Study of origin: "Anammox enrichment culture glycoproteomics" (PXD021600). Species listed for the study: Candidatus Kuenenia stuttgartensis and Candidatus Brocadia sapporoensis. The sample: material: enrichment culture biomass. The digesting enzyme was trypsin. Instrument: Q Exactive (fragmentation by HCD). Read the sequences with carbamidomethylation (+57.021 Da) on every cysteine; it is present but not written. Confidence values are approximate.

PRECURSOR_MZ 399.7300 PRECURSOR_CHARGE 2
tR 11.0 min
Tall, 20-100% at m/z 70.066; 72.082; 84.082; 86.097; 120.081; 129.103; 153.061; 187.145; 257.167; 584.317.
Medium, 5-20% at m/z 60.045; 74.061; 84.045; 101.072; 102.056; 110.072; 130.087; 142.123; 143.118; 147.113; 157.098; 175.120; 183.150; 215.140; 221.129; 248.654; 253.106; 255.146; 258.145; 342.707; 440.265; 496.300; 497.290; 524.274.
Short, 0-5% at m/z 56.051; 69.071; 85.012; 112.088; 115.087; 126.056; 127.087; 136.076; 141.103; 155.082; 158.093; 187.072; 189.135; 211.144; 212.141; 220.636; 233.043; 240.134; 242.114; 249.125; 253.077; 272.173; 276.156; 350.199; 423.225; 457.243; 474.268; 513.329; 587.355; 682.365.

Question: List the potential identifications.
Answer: TISGPAPR
Conf.: 0.98

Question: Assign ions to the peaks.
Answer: 175.12 y1, 272.17 y2, 440.27 y4, 220.64 y4++, 497.29 y5, 584.32 y6, 215.14 b2, 158.09 y1-NH3, 255.15 y2-NH3, 74.06 a1, 187.15 a2, 127.09 int GP-CO, 155.08 int GP, 240.13 int ISG-H2O, 242.11 int SGP, 258.15 int ISG, 60.05 S immonium, 70.07 P immonium, 86.10 L/I immonium, 112.09 R-NH3 immonium

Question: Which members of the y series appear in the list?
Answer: y1, y2, y4, y5 and y6.